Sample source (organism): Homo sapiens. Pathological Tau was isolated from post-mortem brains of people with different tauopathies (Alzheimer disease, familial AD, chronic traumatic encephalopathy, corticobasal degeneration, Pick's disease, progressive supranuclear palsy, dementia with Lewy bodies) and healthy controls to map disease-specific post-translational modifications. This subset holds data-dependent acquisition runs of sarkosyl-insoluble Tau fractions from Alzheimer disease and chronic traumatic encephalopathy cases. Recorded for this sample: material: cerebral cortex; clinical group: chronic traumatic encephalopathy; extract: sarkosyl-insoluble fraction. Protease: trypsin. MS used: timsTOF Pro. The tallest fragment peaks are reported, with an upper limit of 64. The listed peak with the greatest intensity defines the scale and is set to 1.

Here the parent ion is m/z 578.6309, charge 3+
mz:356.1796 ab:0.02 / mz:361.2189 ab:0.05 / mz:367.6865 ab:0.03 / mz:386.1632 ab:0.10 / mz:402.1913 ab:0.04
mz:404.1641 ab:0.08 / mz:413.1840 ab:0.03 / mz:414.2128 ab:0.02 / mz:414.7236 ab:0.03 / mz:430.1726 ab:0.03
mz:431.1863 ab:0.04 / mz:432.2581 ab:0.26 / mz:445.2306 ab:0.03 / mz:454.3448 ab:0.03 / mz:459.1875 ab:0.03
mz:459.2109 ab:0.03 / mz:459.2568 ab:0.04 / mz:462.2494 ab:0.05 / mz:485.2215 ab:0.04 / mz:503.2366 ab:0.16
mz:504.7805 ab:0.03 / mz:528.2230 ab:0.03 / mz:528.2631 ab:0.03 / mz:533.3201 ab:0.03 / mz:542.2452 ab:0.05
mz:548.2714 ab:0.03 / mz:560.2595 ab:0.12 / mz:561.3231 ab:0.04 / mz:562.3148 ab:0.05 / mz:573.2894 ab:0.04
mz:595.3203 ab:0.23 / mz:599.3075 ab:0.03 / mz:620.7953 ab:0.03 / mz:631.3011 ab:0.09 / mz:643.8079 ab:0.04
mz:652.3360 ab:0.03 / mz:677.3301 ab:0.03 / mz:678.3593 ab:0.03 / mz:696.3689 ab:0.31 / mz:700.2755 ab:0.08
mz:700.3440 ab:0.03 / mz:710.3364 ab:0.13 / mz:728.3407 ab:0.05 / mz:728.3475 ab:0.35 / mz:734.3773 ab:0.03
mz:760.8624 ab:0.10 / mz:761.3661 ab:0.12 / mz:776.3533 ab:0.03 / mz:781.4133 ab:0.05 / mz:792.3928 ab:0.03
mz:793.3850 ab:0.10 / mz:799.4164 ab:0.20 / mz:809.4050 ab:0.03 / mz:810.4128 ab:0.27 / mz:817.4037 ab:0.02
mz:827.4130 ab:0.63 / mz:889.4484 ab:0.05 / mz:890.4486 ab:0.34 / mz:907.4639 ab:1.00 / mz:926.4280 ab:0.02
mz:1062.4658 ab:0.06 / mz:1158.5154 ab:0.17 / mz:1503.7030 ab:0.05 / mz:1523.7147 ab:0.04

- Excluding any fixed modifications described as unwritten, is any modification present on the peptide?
  None.

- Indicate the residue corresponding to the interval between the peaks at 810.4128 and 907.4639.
  The gap is 97.0511, which matches proline (P), residue mass 97.0528.

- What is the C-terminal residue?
  Arginine, symbol R.

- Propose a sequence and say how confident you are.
  EHHVGPAVPNTYAVSR - very strong, 99%

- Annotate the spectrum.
  361.2189 = y3, 432.2581 = y4, 595.3203 = y5, 696.3689 = y6, 810.4128 = y7, 907.4639 = y8, 404.1641 = b3, 503.2366 = b4, 560.2595 = b5, 728.3475 = b7, 827.4130 = b8, 414.2128 = b8 2+, 678.3593 = y6-H2O, 792.3928 = y7-H2O, 793.3850 = y7-NH3, 889.4484 = y8-H2O, 890.4486 = y8-NH3, 445.2306 = y8-H2O 2+, 386.1632 = b3-H2O, 485.2215 = b4-H2O, 542.2452 = b5-H2O, 710.3364 = b7-H2O, 809.4050 = b8-H2O, 799.4164 = a8

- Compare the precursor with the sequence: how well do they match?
  Referenced to the computed m/z of 578.6288, the error is +3.7 ppm.

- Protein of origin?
  F-box only protein 41 (FBXO41, Q8TF61), residues 379 to 394.

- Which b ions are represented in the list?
  b3, b4, b5, b7 and b8.